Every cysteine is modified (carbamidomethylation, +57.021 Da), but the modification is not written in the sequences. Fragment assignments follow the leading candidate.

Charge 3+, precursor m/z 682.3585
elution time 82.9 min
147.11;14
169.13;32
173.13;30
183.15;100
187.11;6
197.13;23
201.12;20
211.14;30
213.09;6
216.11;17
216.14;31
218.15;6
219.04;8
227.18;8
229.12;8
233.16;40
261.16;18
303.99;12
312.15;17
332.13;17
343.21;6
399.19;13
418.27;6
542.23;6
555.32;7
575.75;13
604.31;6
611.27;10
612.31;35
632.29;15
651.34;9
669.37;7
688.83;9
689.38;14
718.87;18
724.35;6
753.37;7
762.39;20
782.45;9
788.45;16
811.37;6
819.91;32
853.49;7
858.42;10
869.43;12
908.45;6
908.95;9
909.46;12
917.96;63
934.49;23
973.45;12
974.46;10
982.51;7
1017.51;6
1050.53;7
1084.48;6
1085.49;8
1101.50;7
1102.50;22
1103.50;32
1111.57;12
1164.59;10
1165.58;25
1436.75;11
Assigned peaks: y1 147.11; internal PV-CO 169.13; a2 183.15; internal PV 197.13; y2-NH3 201.12; b2 211.14; internal PD 213.09; y2 218.15; internal DL 229.12; internal PVD 312.15; internal PVDS 399.19; y4 418.27; y5 555.32; internal PVDSPD 611.27; y17+++ 612.31; y6 669.37; y13++ 718.87; y14++ 762.39; y7 782.45; y15++ 819.91; y8 853.49; y16++ 869.43; y17-H2O++ 908.95; y17-NH3++ 909.46; y17++ 917.96; b9 934.49; y10 1111.57; y13 1436.75
Ranked matches:
1. PIPVDSPDLEEALNHSIAK (prob. 99%)
Modifications: none; Molecular formula: C90H145N23O31; Precursor error: +2.9 ppm; Backbone bonds with an ion: 13 of 18; Protein: Kininogen-2 (KNG2, P01045); Protein positions: 267-285; Observed mass: 2044.054 Da; Order taken from the database: P1-I2, P7-L9, S16-I17

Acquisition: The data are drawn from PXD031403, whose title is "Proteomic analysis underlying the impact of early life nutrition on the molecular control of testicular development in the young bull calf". Organism(s): Bos taurus. Recorded for this sample: material: testes parenchyma. Digestion enzyme: trypsin. These are HCD spectra acquired on Q Exactive.